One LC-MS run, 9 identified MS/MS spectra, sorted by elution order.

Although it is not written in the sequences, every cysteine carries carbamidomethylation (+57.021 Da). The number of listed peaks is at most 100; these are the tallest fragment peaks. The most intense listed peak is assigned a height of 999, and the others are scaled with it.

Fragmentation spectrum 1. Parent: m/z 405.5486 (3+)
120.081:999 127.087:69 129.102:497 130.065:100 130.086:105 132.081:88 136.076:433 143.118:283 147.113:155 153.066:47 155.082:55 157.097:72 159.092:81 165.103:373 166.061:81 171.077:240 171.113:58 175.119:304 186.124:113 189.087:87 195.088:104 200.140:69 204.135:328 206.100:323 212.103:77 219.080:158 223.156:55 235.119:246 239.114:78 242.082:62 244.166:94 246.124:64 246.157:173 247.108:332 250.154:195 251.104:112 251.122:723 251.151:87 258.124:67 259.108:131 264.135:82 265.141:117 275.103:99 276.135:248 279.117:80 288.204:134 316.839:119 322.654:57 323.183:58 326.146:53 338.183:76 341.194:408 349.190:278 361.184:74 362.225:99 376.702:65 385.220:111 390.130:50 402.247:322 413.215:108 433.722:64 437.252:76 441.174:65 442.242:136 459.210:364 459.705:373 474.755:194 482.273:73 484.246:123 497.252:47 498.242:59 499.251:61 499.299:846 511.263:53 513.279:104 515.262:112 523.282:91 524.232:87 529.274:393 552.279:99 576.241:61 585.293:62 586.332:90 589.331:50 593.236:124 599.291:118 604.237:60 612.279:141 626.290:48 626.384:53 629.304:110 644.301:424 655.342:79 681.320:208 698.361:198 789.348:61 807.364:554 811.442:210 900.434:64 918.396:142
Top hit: KAWENSPNIR, 99%
Chemical formula: C53H83N17O16; Calculated mass: 1213.6204 Da
Fragment assignments:
| m/z | ion |
|---|---|
| 175.119 | y(1) |
| 288.204 | y(2) |
| 402.247 | y(3) |
| 499.299 | y(4) |
| 250.154 | y(4)++ |
| 586.332 | y(5) |
| 200.140 | b(2) |
| 515.262 | b(4) |
| 629.304 | b(5) |
| 385.220 | y(3)-NH3 |
| 482.273 | y(4)-NH3 |
| 499.251 | y(8)-H2O++ |
| 497.252 | b(4)-H2O |
| 612.279 | b(5)-NH3 |
| 159.092 | immonium W |
Likely interfering peptide: MFQYDSTHGK, 3+, precursor 405.18. Ions: y(1) 147.113, y(2) 204.135, b(2) 279.117, y(3) 341.194, y(4) 442.242, y(5) 529.274, y(6) 644.301, y(7) 807.364

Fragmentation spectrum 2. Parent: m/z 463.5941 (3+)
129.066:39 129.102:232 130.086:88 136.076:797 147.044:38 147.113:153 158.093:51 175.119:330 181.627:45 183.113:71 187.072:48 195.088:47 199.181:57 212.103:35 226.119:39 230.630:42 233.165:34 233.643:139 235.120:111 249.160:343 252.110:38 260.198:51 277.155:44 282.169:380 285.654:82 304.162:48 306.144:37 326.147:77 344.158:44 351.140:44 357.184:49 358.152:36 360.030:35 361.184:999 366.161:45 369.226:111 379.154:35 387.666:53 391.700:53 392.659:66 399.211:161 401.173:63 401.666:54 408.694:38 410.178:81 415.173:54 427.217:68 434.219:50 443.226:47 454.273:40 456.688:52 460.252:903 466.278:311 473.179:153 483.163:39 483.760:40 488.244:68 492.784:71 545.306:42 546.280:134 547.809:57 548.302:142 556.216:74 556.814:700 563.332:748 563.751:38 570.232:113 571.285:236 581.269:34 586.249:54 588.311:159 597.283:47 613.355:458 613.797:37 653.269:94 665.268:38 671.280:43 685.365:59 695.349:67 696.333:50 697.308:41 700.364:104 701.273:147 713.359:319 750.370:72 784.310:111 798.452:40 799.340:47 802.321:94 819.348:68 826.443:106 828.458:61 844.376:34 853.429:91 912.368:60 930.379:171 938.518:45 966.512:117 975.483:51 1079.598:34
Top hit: KVNEGQGLPPPPR, 90%
Chemical formula: C61H101N19O18; Calculated mass: 1387.7572 Da
Fragment assignments:
| m/z | ion |
|---|---|
| 175.119 | y(1) |
| 369.226 | y(3) |
| 466.278 | y(4) |
| 233.643 | y(4)++ |
| 563.332 | y(5) |
| 282.169 | y(5)++ |
| 713.359 | b(7) |
| 357.184 | b(7)++ |
| 826.443 | b(8) |
| 158.093 | y(1)-NH3 |
| 695.349 | b(7)-H2O |
| 696.333 | b(7)-NH3 |
| 685.365 | a(7) |
| 798.452 | a(8) |
Likely interfering peptide: MPHGYDTQVGER, 3+, precursor 463.88. Ions: y(2) 304.162, y(3) 361.184, b(3) 366.161, y(4) 460.252, b(5) 586.249, y(5) 588.311, b(6) 701.273, b(7) 802.321, b(8) 930.379

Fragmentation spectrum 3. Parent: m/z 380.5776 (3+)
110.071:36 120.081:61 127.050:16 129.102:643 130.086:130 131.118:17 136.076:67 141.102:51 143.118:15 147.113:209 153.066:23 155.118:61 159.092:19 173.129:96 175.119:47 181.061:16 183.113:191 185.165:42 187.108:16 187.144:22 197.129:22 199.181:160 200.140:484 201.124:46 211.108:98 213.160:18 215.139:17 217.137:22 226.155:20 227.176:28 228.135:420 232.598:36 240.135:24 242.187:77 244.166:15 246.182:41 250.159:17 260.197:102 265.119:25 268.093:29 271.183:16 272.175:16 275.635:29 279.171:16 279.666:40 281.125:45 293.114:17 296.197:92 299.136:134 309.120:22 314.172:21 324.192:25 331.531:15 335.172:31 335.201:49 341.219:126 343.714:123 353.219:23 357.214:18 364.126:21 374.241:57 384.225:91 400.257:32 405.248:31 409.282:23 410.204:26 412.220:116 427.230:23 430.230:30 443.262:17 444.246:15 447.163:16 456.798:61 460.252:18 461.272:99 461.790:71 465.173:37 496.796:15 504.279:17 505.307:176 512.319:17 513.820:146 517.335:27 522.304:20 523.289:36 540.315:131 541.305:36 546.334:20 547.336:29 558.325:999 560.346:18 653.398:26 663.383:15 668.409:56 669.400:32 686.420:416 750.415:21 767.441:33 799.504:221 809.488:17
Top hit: INLIKPSNLK, 99%
Chemical formula: C52H94N14O14; Calculated mass: 1138.7074 Da
Fragment assignments:
| m/z | ion |
|---|---|
| 147.113 | y(1) |
| 260.197 | y(2) |
| 374.241 | y(3) |
| 461.272 | y(4) |
| 558.325 | y(5) |
| 279.666 | y(5)++ |
| 686.420 | y(6) |
| 343.714 | y(6)++ |
| 799.504 | y(7) |
| 400.257 | y(7)++ |
| 456.798 | y(8)++ |
| 513.820 | y(9)++ |
| 228.135 | b(2) |
| 341.219 | b(3) |
| 129.102 | y(1)-H2O |
| 130.086 | y(1)-NH3 |
| 242.187 | y(2)-H2O |
| 357.214 | y(3)-NH3 |
| 443.262 | y(4)-H2O |
| 444.246 | y(4)-NH3 |
| 540.315 | y(5)-H2O |
| 668.409 | y(6)-H2O |
| 669.400 | y(6)-NH3 |
| 335.201 | y(6)-NH3++ |
| 505.307 | y(9)-NH3++ |
| 211.108 | b(2)-NH3 |
| 324.192 | b(3)-NH3 |
| 200.140 | a(2) |
| 199.181 | LI-CO internal |
| 226.155 | KP internal |
| 227.176 | LI internal |
| 281.125 | PSN-H2O internal |
| 299.136 | PSN internal |
| 412.220 | PSNL internal |
| 427.230 | KPSN internal |

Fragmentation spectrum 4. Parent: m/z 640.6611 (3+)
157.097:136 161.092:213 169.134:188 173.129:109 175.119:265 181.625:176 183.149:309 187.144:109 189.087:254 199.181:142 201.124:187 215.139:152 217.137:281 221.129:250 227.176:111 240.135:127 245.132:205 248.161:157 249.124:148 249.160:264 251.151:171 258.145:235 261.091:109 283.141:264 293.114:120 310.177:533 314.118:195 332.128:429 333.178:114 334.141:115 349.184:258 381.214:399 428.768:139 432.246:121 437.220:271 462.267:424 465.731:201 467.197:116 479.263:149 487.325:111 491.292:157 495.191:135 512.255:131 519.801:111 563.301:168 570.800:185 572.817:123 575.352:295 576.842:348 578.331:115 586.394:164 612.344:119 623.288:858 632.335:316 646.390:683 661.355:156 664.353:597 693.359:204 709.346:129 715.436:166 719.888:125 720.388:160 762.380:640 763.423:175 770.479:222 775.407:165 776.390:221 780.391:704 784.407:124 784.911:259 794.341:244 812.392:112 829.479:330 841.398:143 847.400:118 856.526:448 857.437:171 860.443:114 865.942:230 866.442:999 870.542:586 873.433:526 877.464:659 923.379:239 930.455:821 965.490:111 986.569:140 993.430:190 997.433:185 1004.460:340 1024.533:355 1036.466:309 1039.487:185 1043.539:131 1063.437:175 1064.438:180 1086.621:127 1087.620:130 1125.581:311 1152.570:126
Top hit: HLVEVDSPIGPDTQVGEK, 99%
Chemical formula: C83H134N22O30; Calculated mass: 1918.9636 Da
Fragment assignments:
| m/z | ion |
|---|---|
| 333.178 | y(3) |
| 432.246 | y(4) |
| 661.355 | y(6) |
| 873.433 | y(8) |
| 437.220 | y(8)++ |
| 930.455 | y(9) |
| 465.731 | y(9)++ |
| 1043.539 | y(10) |
| 570.800 | y(11)++ |
| 251.151 | b(2) |
| 479.263 | b(4) |
| 240.135 | b(4)++ |
| 578.331 | b(5) |
| 693.359 | b(6) |
| 780.391 | b(7) |
| 258.145 | y(2)-H2O |
| 762.380 | b(7)-H2O |

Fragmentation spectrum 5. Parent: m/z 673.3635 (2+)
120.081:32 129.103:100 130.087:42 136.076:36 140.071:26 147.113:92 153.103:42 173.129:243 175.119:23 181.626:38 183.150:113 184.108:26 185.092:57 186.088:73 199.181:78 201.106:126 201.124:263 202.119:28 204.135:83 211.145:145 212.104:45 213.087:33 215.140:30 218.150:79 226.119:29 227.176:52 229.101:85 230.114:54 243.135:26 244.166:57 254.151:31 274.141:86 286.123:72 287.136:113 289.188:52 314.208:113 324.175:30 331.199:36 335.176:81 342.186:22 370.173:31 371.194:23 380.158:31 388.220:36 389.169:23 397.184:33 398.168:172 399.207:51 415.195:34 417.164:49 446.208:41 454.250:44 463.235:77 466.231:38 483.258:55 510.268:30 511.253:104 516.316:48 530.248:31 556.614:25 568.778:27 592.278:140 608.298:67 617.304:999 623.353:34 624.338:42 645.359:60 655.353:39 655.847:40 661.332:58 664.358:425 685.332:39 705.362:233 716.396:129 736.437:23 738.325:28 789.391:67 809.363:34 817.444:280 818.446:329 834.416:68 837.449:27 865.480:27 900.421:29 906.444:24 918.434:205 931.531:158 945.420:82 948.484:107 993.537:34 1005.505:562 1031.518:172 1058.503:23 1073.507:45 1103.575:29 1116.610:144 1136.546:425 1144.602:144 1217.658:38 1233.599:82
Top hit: QTGQILLEQMGK, 99%
Chemical formula: C57H100N16O19S; Calculated mass: 1344.7071 Da
Fragment assignments:
| m/z | ion |
|---|---|
| 147.113 | y(1) |
| 204.135 | y(2) |
| 335.176 | y(3) |
| 463.235 | y(4) |
| 592.278 | y(5) |
| 705.362 | y(6) |
| 818.446 | y(7) |
| 931.531 | y(8) |
| 1116.610 | y(10) |
| 1217.658 | y(11) |
| 230.114 | b(2) |
| 287.136 | b(3) |
| 415.195 | b(4) |
| 129.103 | y(1)-H2O |
| 130.087 | y(1)-NH3 |
| 446.208 | y(4)-NH3 |
| 212.104 | b(2)-H2O |
| 213.087 | b(2)-NH3 |
| 397.184 | b(4)-H2O |
| 398.168 | b(4)-NH3 |
| 510.268 | b(5)-H2O |
| 511.253 | b(5)-NH3 |
| 623.353 | b(6)-H2O |
| 624.338 | b(6)-NH3 |
| 736.437 | b(7)-H2O |
| 865.480 | b(8)-H2O |
| 993.537 | b(9)-H2O |
| 202.119 | a(2) |
| 664.358 | parent-H2O++ |
| 371.194 | LEQ internal |
Likely interfering peptide: LPMGMTAENLAAK, 2+, precursor 673.85. Ions: b(2) 211.145, y(2) 218.150, y(3) 289.188, b(3) 342.186, b(4) 399.207, y(5) 516.316, b(5) 530.248, y(6) 645.359, y(7) 716.396, y(8) 817.444, b(9) 945.420, y(9) 948.484, y(10) 1005.505, b(10) 1058.503, y(11) 1136.546, y(12) 1233.599

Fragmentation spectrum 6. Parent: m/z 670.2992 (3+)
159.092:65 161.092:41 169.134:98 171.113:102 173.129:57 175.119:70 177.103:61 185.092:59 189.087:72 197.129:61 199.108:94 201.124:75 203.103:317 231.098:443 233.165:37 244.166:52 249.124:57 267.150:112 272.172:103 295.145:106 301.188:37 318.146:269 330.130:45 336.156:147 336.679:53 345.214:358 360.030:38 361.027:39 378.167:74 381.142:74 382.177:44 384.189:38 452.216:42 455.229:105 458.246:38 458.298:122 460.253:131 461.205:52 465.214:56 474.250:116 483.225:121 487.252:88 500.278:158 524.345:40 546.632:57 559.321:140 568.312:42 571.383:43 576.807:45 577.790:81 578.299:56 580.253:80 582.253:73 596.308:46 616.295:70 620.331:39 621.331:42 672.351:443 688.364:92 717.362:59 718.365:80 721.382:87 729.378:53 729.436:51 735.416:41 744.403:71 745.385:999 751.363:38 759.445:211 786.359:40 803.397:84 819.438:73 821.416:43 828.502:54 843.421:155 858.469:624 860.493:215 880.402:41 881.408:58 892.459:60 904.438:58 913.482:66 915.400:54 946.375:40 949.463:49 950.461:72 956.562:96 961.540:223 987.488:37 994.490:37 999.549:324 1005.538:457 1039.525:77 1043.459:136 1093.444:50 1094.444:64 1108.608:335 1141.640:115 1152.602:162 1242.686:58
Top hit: VGYYETDNYTMPTPAMR, 90%
Chemical formula: C88H129N21O29S2; Calculated mass: 2007.8706 Da
Fragment assignments:
| m/z | ion |
|---|---|
| 175.119 | y(1) |
| 474.250 | y(4) |
| 672.351 | y(6) |
| 336.679 | y(6)++ |
| 803.397 | y(7) |
| 904.438 | y(8) |
| 483.225 | b(4) |
| 786.359 | y(7)-NH3 |
| 465.214 | b(4)-H2O |
| 455.229 | a(4) |

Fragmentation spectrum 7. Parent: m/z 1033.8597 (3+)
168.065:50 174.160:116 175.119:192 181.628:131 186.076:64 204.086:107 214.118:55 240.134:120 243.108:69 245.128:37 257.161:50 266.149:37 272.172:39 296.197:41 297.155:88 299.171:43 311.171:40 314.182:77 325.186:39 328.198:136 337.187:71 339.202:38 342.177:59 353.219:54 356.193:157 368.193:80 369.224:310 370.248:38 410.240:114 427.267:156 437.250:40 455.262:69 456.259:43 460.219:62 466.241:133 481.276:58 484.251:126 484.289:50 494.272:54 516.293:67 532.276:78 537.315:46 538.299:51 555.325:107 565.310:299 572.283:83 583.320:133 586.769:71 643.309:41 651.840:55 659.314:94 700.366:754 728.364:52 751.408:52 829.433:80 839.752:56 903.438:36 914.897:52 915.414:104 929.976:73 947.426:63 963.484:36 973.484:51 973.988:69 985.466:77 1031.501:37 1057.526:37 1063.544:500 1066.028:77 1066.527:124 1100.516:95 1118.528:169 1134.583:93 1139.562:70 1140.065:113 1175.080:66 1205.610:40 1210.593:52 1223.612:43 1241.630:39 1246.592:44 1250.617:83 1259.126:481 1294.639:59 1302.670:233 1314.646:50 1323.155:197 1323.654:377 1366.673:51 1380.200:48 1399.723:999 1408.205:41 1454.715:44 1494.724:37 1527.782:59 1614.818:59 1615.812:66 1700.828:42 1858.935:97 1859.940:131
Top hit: VGGAGLGAPAAFGQSPFSQPPAAPHQNAFPPR, 99%
Chemical formula: C141H207N41O39; Calculated mass: 3098.5475 Da
Fragment assignments:
| m/z | ion |
|---|---|
| 175.119 | y(1) |
| 272.172 | y(2) |
| 369.224 | y(3) |
| 516.293 | y(4) |
| 829.433 | y(7) |
| 1063.544 | y(9) |
| 532.276 | y(9)++ |
| 1134.583 | y(10) |
| 1205.610 | y(11) |
| 1302.670 | y(12) |
| 651.840 | y(12)++ |
| 1399.723 | y(13) |
| 700.366 | y(13)++ |
| 1527.782 | y(14) |
| 1614.818 | y(15) |
| 1858.935 | y(17) |
| 929.976 | y(17)++ |
| 973.484 | y(18)++ |
| 1066.028 | y(20)++ |
| 1139.562 | y(21)++ |
| 1175.080 | y(22)++ |
| 1210.593 | y(23)++ |
| 1259.126 | y(24)++ |
| 1294.639 | y(25)++ |
| 1323.155 | y(26)++ |
| 1408.205 | y(28)++ |
| 214.118 | b(3) |
| 342.177 | b(5) |
| 455.262 | b(6) |
| 583.320 | b(8) |
| 751.408 | b(10) |
| 1241.630 | b(15) |
| 1700.828 | b(19) |
| 1250.617 | y(24)-NH3++ |
| 1314.646 | y(26)-NH3++ |
| 437.250 | b(6)-H2O |
| 494.272 | b(7)-H2O |
| 565.310 | b(8)-H2O |
| 1223.612 | b(15)-H2O |
| 1454.715 | b(31)-NH3++ |
| 314.182 | a(5) |
| 427.267 | a(6) |
| 555.325 | a(8) |
| 240.134 | APA internal |
| 243.108 | QN internal |
| 245.128 | PF internal |
| 266.149 | PPA internal |
| 297.155 | GAPA internal |
| 299.171 | GAGL internal |
| 311.171 | APAA internal |
| 337.187 | PPAA internal |
| 339.202 | LGAP internal |
| 460.219 | QSPF internal |
| 572.283 | PAAFGQ internal |
| 973.988 | y(18)++ M+1 |
| 1066.527 | y(20)++ M+1 |
| 1140.065 | y(21)++ M+1 |
| 1323.654 | y(26)++ M+1 |
| 1615.812 | y(15) M+1 |
| 1859.940 | y(17) M+1 |

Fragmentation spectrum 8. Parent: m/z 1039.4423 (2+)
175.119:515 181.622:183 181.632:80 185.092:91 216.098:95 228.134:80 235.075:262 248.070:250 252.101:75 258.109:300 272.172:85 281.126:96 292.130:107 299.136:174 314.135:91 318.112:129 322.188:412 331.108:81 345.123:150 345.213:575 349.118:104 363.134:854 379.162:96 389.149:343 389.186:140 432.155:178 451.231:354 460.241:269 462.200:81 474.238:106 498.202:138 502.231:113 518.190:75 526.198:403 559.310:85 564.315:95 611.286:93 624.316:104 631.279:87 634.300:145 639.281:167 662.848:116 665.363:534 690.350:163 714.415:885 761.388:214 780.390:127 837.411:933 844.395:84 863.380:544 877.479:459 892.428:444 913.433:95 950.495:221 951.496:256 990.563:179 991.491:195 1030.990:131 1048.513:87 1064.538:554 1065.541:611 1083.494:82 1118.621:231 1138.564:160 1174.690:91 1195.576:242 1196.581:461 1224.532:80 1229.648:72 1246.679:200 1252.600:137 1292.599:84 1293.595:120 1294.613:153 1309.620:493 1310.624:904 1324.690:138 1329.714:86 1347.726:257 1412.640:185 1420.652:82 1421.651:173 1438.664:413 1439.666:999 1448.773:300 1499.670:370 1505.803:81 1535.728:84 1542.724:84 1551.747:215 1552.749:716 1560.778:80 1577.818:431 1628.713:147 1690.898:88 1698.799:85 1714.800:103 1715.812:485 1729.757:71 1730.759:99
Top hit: SCTTESCNFVMAMVDPTK, 99%
Chemical formula: C84H136N22O31S4; Calculated mass: 2076.8625 Da
Fragment assignments:
| m/z | ion |
|---|---|
| 345.213 | y(3) |
| 460.241 | y(4) |
| 559.310 | y(5) |
| 690.350 | y(6) |
| 761.388 | y(7) |
| 892.428 | y(8) |
| 991.491 | y(9) |
| 1138.564 | y(10) |
| 1252.600 | y(11) |
| 1412.640 | y(12) |
| 1499.670 | y(13) |
| 1628.713 | y(14) |
| 1729.757 | y(15) |
| 248.070 | b(2) |
| 349.118 | b(3) |
| 331.108 | b(3)-H2O |
| 432.155 | b(4)-H2O |
| 1730.759 | y(15) M+1 |
Likely interfering peptide: M[Oxidation]SQYLENMNIGDTIEFR, 2+, precursor 1038.98. Ions: y(1) 175.119, b(2) 235.075, y(2) 322.188, b(3) 363.134, y(3) 451.231, b(4) 526.198, y(4) 564.315, b(5) 639.281, y(5) 665.363, y(6) 780.390, y(7) 837.411, y(8) 950.495, y(9) 1064.538, y(10) 1195.576, y(11) 1309.620, y(12) 1438.664, y(13) 1551.747

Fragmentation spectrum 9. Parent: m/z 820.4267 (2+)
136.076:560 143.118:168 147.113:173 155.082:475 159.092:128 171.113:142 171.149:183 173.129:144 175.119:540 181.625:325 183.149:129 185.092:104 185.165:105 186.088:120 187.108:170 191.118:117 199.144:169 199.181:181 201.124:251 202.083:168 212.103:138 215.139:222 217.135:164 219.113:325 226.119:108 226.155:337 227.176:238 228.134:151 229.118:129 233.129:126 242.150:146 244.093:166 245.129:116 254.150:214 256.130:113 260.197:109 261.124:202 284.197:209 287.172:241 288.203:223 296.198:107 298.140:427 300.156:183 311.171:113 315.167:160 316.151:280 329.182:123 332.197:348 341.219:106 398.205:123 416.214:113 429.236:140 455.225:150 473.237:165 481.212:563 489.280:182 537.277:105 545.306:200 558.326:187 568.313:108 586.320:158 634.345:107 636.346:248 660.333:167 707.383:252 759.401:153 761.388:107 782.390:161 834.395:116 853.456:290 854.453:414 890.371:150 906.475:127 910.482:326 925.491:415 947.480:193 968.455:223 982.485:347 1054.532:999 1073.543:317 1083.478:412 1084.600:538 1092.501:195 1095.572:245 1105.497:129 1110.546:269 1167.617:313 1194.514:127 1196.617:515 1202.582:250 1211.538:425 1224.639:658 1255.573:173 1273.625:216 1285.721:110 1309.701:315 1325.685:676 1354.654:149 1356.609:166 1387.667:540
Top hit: SGGITGIEAFAFGSGLR, 99%
Chemical formula: C73H114N20O23; Calculated mass: 1638.8366 Da
Fragment assignments:
| m/z | ion |
|---|---|
| 175.119 | y(1) |
| 288.203 | y(2) |
| 489.280 | y(5) |
| 636.346 | y(6) |
| 707.383 | y(7) |
| 854.453 | y(8) |
| 925.491 | y(9) |
| 1054.532 | y(10) |
| 1167.617 | y(11) |
| 1224.639 | y(12) |
| 1325.685 | y(13) |
| 202.083 | b(3) |
| 315.167 | b(4) |
| 416.214 | b(5) |
| 473.237 | b(6) |
| 586.320 | b(7) |
| 398.205 | b(5)-H2O |
| 455.225 | b(6)-H2O |
| 568.313 | b(7)-H2O |
| 287.172 | a(4) |
| 558.326 | a(7) |
| 228.134 | GGI internal |
| 300.156 | GIE internal |
| 329.182 | GGIT internal |
Likely interfering peptide: AFIITINSFGTELSK, 2+, precursor 820.95. Ions: y(1) 147.113, b(2) 219.113, b(3) 332.197, y(6) 634.345, y(9) 982.485, y(10) 1095.572, y(11) 1196.617, y(12) 1309.701

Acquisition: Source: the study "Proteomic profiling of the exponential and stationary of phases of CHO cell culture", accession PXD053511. The sample originates from Cricetulus griseus. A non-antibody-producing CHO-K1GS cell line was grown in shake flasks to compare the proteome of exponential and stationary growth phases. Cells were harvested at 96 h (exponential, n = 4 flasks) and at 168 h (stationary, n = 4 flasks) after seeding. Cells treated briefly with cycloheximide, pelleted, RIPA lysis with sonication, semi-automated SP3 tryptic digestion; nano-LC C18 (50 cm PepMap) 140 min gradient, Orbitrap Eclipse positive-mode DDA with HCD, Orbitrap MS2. The sample: strain: CHO-K1GS (non-antibody producing); material: cell pellet; medium: CD FortiCHO with 4 mM L-glutamine; treatment: cycloheximide before harvest; dose: 100 µg/ml for 5 min; time: 96 h (exponential phase). Proteins were cut into peptides with trypsin. Spectra were recorded on Orbitrap Eclipse using HCD fragmentation.